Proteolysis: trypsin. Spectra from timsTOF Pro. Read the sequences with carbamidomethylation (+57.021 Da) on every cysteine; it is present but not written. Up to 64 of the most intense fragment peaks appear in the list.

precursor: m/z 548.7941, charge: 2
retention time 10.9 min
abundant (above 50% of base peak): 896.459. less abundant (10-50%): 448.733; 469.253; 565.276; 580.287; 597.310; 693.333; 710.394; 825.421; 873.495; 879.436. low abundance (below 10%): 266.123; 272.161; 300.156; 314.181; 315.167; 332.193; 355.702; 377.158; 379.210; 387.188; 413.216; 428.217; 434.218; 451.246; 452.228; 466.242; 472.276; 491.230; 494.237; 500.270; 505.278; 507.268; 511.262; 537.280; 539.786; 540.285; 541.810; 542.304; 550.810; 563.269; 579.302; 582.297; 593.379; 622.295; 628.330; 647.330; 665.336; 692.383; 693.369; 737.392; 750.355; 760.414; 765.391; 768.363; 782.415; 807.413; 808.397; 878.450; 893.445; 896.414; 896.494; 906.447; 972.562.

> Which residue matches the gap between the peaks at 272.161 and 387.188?
The spacing comes out at 115.027. That corresponds to aspartate (D), residue mass 115.027.

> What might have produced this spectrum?
SIADIQHQGK (very strong, 99%)

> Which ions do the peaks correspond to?
332.193 (y3) | 469.253 (y4) | 597.310 (y5) | 710.394 (y6) | 355.702 (y6^2+) | 825.421 (y7) | 413.216 (y7^2+) | 896.459 (y8) | 448.733 (y8^2+) | 505.278 (y9^2+) | 272.161 (b3) | 387.188 (b4) | 500.270 (b5) | 628.330 (b6) | 765.391 (b7) | 893.445 (b8) | 314.181 (y3-H2O) | 315.167 (y3-NH3) | 452.228 (y4-NH3) | 580.287 (y5-NH3) | 693.369 (y6-NH3) | 807.413 (y7-H2O) | 808.397 (y7-NH3) | 878.450 (y8-H2O) | 879.436 (y8-NH3) | 472.276 (a5) | 737.392 (a7) | 539.786 (prec-H2O^2+) | 266.123 (QH internal) | 300.156 (IAD internal) | 379.210 (IQH internal) | 428.217 (ADIQ internal) | 494.237 (DIQH internal) | 507.268 (IQHQ internal)

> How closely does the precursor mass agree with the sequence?
Compared with the calculated m/z (548.7909), the error amounts to +5.8 ppm.

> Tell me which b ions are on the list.
b3, b4, b5, b6, b7 and b8.

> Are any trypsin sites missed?
It has none.

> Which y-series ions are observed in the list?
y3, y4, y5, y6, y7, y8 and y9.